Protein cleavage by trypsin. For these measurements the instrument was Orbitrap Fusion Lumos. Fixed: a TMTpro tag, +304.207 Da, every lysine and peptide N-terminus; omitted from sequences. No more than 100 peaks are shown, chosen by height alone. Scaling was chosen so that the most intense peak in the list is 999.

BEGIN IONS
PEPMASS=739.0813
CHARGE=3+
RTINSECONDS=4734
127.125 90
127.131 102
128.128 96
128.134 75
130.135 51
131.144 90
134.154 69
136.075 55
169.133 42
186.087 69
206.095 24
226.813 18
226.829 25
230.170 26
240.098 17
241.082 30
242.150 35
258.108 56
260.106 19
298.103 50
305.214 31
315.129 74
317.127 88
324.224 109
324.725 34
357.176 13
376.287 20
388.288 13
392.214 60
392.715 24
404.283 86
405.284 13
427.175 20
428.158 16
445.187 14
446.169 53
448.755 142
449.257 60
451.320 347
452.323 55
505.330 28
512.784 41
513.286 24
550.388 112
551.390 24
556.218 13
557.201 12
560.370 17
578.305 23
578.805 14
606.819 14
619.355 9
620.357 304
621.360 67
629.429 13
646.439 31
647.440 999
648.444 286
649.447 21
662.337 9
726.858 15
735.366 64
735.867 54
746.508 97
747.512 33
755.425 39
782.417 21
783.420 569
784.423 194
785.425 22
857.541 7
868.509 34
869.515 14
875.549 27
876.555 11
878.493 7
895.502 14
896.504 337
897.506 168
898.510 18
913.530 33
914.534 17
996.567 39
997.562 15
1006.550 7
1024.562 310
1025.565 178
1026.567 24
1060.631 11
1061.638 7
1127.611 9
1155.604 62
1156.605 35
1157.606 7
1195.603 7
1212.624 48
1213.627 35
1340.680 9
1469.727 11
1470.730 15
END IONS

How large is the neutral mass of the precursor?
By the relation M = (m/z − 1.00728) × 3, M is 2214.222 Da.

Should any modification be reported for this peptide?
No modification to report.

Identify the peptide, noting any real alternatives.
  VTDYLQMGQEVPVK | confident, 99%

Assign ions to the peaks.
451.320,y(1)
550.388,y(2)
647.440,y(3)
324.224,y(3)^2
746.508,y(4)
875.549,y(5)
1060.631,y(7)
404.283,b(1)
505.330,b(2)
620.357,b(3)
783.420,b(4)
896.504,b(5)
1024.562,b(6)
1155.604,b(7)
1212.624,b(8)
1340.680,b(9)
1469.727,b(10)
629.429,y(3)-H2O
857.541,y(5)-H2O
878.493,b(5)-H2O
1006.550,b(6)-H2O
1195.603,b(8)-NH3
376.287,a(1)
755.425,a(4)
868.509,a(5)
996.567,a(6)
1127.611,a(7)
186.087,int GQ
240.098,int QE-H2O
242.150,int LQ
258.108,int QE
260.106,int QM
315.129,int GQE
317.127,int QMG
357.176,int QEV
445.187,int QMGQ
446.169,int MGQE
136.075,imm Y
305.214,cleaved tag
127.125,tag reporter
127.131,tag reporter
128.128,tag reporter
128.134,tag reporter
130.135,tag reporter
131.144,tag reporter
134.154,tag reporter
324.725,y(3)^2 M+1
405.284,b(1) M+1
452.323,y(1) M+1
551.390,y(2) M+1
621.360,b(3) M+1
648.444,y(3) M+1
649.447,y(3) M+2
747.512,y(4) M+1
784.423,b(4) M+1
785.425,b(4) M+2
869.515,a(5) M+1
876.555,y(5) M+1
897.506,b(5) M+1
898.510,b(5) M+2
997.562,a(6) M+1
1025.565,b(6) M+1
1026.567,b(6) M+2
1061.638,y(7) M+1
1156.605,b(7) M+1
1157.606,b(7) M+2
1213.627,b(8) M+1
1470.730,b(10) M+1

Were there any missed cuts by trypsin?
No, none.

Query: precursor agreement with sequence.
The m/z should be 739.0811 in theory, so the error is +0.2 ppm.